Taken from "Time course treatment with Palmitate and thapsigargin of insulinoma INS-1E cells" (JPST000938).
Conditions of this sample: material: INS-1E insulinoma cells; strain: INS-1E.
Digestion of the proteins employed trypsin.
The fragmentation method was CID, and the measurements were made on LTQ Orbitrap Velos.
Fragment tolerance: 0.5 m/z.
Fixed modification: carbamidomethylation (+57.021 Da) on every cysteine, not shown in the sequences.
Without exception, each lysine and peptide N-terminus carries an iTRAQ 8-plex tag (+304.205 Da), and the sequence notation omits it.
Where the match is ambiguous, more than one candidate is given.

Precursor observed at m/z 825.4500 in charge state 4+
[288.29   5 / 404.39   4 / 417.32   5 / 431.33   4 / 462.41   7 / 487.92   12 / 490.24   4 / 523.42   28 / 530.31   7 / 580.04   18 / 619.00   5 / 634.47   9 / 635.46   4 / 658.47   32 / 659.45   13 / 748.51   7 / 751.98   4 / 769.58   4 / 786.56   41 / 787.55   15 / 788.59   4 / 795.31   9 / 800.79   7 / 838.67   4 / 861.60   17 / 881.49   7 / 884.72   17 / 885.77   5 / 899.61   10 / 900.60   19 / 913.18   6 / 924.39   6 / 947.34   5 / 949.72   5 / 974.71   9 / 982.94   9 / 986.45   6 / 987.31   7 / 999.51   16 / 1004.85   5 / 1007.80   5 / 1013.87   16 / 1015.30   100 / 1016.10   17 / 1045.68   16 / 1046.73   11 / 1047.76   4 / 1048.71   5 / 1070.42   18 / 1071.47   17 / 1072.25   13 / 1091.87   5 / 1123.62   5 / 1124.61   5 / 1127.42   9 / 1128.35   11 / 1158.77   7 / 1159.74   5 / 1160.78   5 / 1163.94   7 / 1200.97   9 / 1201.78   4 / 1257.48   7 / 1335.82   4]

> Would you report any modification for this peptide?
Yes. Modification list: oxidation on M15.

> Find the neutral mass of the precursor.
3297.771 Da; that is (m/z − 1.00728) times 4.

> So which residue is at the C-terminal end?
R = arginine.

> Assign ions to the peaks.
- y2, 288.29
- y3, 417.32
- y4, 530.31
- y6, 658.47
- y7, 786.56
- y8, 899.61
- y14²⁺, 982.94
- b1, 404.39
- b3, 634.47
- b7, 1123.62
- b9, 1335.82
- b10²⁺, 884.72
- b12²⁺, 1013.87
- b13²⁺, 1070.42
- b14²⁺, 1127.42
- b15²⁺, 1200.97
- b16²⁺, 1257.48
- y7-NH3, 769.58
- b3 iso1, 635.46
- y6 iso1, 659.45
- y7 iso1, 787.55

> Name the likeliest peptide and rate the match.
VTEPYNDLVKEELNM[Oxidation]IQGALELR (almost certain)

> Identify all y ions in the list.
y2, y3, y4, y6, y7, y8 and y14.

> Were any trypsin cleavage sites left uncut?
Uncut after K10; total 1.

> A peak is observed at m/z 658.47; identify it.
The ion observed at m/z 658.47 is y6. It represents the last 6 residues (GALELR), charge 1+.

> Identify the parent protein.
Metal transporter CNNM4 (Cnnm4, P0C588, Rattus norvegicus), residues 345 to 367.